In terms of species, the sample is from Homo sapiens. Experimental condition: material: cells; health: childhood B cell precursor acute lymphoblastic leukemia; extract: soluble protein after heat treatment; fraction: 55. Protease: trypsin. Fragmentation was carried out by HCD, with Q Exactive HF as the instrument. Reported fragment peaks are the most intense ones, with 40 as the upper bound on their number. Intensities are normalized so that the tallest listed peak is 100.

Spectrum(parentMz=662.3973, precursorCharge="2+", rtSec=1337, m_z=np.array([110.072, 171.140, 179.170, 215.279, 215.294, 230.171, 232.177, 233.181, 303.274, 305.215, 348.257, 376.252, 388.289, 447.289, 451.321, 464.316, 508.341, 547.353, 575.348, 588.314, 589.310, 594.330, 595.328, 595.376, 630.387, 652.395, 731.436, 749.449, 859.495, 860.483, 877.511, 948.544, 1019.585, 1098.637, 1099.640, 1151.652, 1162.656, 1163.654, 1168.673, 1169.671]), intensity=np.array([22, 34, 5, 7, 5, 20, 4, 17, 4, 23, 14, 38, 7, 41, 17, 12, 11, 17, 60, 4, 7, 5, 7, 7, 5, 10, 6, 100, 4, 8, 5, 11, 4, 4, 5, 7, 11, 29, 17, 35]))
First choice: (+304.21)-AAQPGSGK(+304.21), probability 99%
Molecular formula: C45[13C]14H100N12[15N]4O17; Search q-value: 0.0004; Residues whose order the peaks leave open: none
Assigned peaks: 305.215 whole tag; 348.257 a1; 376.252 b1; 447.289 b2; 451.321 y1; 508.341 y2; 547.353 a3; 575.348 b3; 595.376 y3; 652.395 y4; 731.436 y5-H2O; 749.449 y5; 859.495 y6-H2O; 860.483 y6-NH3; 877.511 y6; 948.544 y7